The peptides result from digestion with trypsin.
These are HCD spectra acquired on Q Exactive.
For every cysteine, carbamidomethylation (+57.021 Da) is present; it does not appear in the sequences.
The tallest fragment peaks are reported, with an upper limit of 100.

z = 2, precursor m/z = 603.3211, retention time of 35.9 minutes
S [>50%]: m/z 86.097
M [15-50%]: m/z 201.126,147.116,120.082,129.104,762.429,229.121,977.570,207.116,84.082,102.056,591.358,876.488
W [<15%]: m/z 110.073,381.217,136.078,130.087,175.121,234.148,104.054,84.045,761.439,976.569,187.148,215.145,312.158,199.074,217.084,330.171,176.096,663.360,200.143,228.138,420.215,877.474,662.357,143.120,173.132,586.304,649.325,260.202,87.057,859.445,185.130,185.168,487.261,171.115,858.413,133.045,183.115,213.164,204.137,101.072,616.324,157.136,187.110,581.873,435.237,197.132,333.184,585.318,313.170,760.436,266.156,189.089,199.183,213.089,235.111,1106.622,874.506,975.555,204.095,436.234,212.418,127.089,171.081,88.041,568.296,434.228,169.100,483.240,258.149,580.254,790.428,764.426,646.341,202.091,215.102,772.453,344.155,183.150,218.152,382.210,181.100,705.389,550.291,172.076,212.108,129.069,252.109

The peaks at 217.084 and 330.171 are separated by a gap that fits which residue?
Gap: 113.087 | Match: leucine or isoleucine (L/I) | Residue mass: 113.084

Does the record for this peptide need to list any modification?
No modification to report.

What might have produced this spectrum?
ESLNGNPLFSK
Match confidence: very strong

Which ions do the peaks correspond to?
imm E-H2O: 84.045
imm K-NH3: 84.082
imm L/I: 86.097
imm N: 87.057
a1: 102.056
imm F: 120.082
y1-H2O: 129.104
y1-NH3: 130.087
y1: 147.116
a2: 189.089
b2-H2O: 199.074
b2: 217.084
y2: 234.148
b3-H2O: 312.158
b3: 330.171
y3: 381.217
y5: 591.358
y6: 705.389
y7: 762.429
y8-NH3: 859.445

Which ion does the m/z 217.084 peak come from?
The ion at m/z 217.084 is b2, corresponding to the first 2 residues (ES), charge 1+.

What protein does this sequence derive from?
Ferrochelatase, mitochondrial (FECH, P22830), residues 369 to 379.

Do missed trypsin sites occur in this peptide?
No missed sites.